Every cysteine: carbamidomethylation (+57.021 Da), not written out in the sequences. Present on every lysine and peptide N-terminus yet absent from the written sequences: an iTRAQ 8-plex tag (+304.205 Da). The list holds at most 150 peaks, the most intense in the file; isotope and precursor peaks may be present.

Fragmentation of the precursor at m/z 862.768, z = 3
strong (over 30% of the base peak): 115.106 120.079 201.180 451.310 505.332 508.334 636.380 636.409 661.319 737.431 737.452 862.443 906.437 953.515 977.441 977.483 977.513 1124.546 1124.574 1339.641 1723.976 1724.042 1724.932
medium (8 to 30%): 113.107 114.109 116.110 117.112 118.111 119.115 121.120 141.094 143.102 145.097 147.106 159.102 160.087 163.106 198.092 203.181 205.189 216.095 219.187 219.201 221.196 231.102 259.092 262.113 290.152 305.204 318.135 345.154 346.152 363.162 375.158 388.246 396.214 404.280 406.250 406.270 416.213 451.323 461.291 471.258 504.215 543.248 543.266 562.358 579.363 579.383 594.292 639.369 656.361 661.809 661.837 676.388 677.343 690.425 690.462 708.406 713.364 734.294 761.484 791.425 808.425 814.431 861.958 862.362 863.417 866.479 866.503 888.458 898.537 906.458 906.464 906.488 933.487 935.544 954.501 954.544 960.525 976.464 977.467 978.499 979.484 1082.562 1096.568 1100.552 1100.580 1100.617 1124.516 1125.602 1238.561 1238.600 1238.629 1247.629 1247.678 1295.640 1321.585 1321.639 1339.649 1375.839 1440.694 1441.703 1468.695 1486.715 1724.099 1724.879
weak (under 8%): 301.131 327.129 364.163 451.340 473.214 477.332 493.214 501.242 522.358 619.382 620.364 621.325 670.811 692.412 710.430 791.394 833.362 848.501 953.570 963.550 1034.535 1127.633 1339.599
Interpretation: TVGGGDDAFNTFFSETGAGK
Confidence in the match: 0.99
Molecular formula: C100[13C]14H172N28[15N]2O38
Theoretical neutral mass: 2585.2859 Da
Bond coverage: 18 of 19
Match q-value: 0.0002
Precursor neutral mass: 2585.282 Da
Order not shown by the fragments: T1-V2
Identified fragments: {"451.323": "y1", "508.334": "y2", "579.383": "y3", "636.409": "y4", "737.452": "y5", "866.479": "y6", "953.515": "y7", "1100.580": "y8", "1247.678": "y9", "505.332": "b2", "562.358": "b3", "619.382": "b4", "676.388": "b5", "791.425": "b6", "906.437": "b7", "977.483": "b8", "1124.546": "b9", "1238.600": "b10", "1339.641": "b11", "1486.715": "b12", "1082.562": "y8-H2O", "1321.639": "b11-H2O", "1468.695": "b12-H2O", "477.332": "a2", "113.107": "tag reporter", "114.109": "tag reporter", "115.106": "tag reporter", "116.110": "tag reporter", "117.112": "tag reporter", "118.111": "tag reporter", "119.115": "tag reporter", "121.120": "tag reporter"}

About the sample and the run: Sample from Arachis hypogaea. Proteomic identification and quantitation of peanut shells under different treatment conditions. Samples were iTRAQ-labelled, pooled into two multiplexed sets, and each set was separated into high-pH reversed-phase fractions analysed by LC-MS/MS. Conditions of this sample: run type: fraction series; material: shell; extract: high-pH reversed-phase peptide fraction; itraq channels: mixed treatment conditions. Protease: trypsin. MS used: TripleTOF 5600.